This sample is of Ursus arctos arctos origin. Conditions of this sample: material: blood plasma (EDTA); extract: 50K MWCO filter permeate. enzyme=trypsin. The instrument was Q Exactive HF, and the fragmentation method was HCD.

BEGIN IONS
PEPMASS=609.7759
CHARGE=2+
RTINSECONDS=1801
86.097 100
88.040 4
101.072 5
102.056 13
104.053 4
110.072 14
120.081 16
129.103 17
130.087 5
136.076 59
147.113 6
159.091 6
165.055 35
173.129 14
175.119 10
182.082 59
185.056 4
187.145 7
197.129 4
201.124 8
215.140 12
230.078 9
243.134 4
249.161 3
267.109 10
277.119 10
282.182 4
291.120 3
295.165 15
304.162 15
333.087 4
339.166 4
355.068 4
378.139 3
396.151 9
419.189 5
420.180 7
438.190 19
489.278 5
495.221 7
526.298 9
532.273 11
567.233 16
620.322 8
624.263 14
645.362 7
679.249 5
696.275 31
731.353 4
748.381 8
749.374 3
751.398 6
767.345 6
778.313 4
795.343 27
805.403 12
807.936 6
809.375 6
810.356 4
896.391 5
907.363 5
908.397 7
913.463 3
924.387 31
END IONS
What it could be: {"NWHEEVELY": "99%"}
Elemental formula: C56H75N13O18
Theoretical neutral mass: 1217.5353 Da
Error: +1.6 ppm
Explained intensity: 60%
Bond coverage: 6 of 8
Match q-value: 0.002
Source protein: Apolipoprotein A-I (APOA1, A0A452S0P0)
Protein positions: 130-138
Observed mass: 1217.537 Da
Residues whose order the peaks leave open: N1-H3
Assignments:
86.097	immonium L/I
136.076	immonium Y
182.082	y1+
924.387	b7+
696.275	b5+
795.343	b6+
438.190	b3+
567.233	b4+
295.165	y2+
110.072	immonium H
102.056	immonium E
215.140	int. EL-CO
267.109	int. HE
396.151	int. HEE
495.221	int. HEEV
420.180	b3-H2O+
767.345	a6+
159.091	immonium W
907.363	b7-NH3+
896.391	a7+
679.249	b5-NH3+
243.134	int. EL
778.313	b6-NH3+
378.139	int. HEE-H2O